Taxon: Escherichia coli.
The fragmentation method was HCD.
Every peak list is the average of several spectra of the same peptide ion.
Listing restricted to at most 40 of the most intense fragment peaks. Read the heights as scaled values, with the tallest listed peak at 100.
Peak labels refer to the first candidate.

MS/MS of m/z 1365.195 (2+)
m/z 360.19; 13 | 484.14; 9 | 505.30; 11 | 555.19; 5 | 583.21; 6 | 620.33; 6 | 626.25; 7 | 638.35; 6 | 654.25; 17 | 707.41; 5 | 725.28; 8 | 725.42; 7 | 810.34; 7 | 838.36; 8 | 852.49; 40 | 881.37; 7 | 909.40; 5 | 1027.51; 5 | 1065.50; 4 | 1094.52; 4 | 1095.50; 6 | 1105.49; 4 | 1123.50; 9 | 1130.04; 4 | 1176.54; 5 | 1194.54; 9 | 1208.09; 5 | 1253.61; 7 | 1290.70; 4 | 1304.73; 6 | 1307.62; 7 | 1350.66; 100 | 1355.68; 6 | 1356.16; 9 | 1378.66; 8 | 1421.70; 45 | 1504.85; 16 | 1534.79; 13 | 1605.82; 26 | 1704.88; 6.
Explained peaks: y4 at 505.30; y5 at 620.33; y8 at 1027.51; y10 at 1253.61; y11 at 1350.66; y12 at 1421.70; y13 at 1534.79; y14 at 1605.82; y15 at 1704.88; b13-H2O at 1290.70
Ranking:
* KELAGVAGC(nem)AVAIAPPEMYIDMAKR | 90%
PTMs: N-ethylmaleimide on C9; Backbone bonds with an ion: 9 of 24; Protein match: Triosephosphate isomerase (tpiA, P0A858); Protein positions: 28-52; Taxon: Escherichia coli; Order not shown by the fragments: K1-A10, P16-E17, M18-I20, M22-R25